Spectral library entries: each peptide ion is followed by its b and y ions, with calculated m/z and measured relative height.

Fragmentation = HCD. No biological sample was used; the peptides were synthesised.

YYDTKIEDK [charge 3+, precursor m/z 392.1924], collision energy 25
147.113=189 [y1]
252.637=19 [y4^2+]
262.140=283 [y2]
316.684=75 [y5^2+]
327.134=75 [b2]
367.208=698 [y6^2+]
391.182=132 [y3]
424.722=679 [y7^2+]
442.161=94 [b3]
504.266=396 [y4]
506.253=999 [y8^2+]
632.361=132 [y5]
733.409=189 [y6]
848.436=113 [y7]

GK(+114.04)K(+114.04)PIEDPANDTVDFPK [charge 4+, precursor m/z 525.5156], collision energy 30
147.113=130 [y1]
244.166=949 [y2]
271.656=100 [b3^2+]
300.167=190 [b2]
303.168=50 [y5^2+]
320.182=30 [b4^2+]
353.692=30 [y6^2+]
365.193=30 [b8^3+]
376.724=170 [b5^2+]
391.234=360 [y3]
441.246=100 [b6^2+]
498.759=370 [b7^2+]
506.261=999 [y4]
542.305=619 [b3]
547.285=200 [b8^2+]
552.272=120 [y10^2+]
582.804=340 [b9^2+]
605.329=969 [y5]
639.357=60 [b4]
639.826=220 [b10^2+]
697.339=250 [b11^2+]
706.377=350 [y6]
730.849=40 [y13^2+]
747.863=120 [b12^2+]
752.441=130 [b5]
821.404=210 [y7]
881.484=110 [b6]
935.447=190 [y8]
996.511=190 [b7]
1164.601=30 [b9]

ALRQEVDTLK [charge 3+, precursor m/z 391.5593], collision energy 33
147.113=999 [y1]
171.118=30 [b3^2+]
185.128=110 [b2]
235.148=40 [b4^2+]
260.197=480 [y2]
299.669=60 [b5^2+]
341.230=340 [b3]
361.245=440 [y3]
469.288=300 [b4]
476.271=719 [y4]
494.775=300 [y8^2+]
551.317=250 [y9^2+]
575.340=190 [y5]
598.331=859 [b5]
697.399=30 [b6]
704.383=30 [y6]
812.426=60 [b7]
832.441=10 [y7]
913.474=10 [b8]